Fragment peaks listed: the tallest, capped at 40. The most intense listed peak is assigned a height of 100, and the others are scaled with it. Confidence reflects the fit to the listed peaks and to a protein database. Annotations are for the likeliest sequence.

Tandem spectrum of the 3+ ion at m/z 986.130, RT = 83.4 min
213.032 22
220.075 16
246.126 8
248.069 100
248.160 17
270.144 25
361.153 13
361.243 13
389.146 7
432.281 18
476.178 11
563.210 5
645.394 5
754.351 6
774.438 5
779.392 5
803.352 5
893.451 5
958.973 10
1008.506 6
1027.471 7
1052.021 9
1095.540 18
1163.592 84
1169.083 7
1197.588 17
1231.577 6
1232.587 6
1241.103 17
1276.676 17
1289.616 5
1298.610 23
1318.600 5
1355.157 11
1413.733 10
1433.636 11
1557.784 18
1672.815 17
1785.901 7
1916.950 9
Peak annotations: 248.16 = y2 +TK, 361.24 = y3 +L, 432.28 = y4 +A, 645.39 = y6 +NV, 774.44 = y7 +E, 1163.59 = y10 +PYE, 1276.68 = y11 +L, 1413.73 = y12 +H, 1557.78 = y14 +GS, 779.39 = y14++, 1672.82 = y15 +D, 1785.90 = y16 +I, 893.45 = y16++, 1916.95 = y17 +M, 958.97 = y17++, 1008.51 = y18++ +V, 1052.02 = y19++ +S, 1095.54 = y20++ +S, 1169.08 = y21++ +F, 1197.59 = y22++ +G, 1241.10 = y23++ +S, 1298.61 = y24++ +D, 1355.16 = y25++ +I, 248.07 = b2 +SC[+57.0215], 361.15 = b3 +I, 476.18 = b4 +D, 563.21 = b5 +S, 1232.59 = y23-NH3++, 1289.62 = y24-H2O++, 220.08 = a2, 389.15 = int(C[+57.0215]ID)
Hits: {"SC[+57.0215]IDSGFSSVMIDGSHLPYEENVALTK": "99%"}
Mods: carbamidomethylation on C2; Elemental formula: C127H198N32O45S2; Bond coverage: 20 of 26; Observed mass: 2955.368 Da; Residues whose order the peaks leave open: S1-C2, G14-S15, P18-E20, N22-V23, T26-K27

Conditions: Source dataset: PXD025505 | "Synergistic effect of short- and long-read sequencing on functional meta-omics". Experimental condition: organism: human gut metagenome; material: feces; clinical group: healthy; extract: protein fraction from sequential DNA/RNA/protein extraction, in-gel tryptic digest. Digestion protease: trypsin. Instrument used: Q Exactive HF.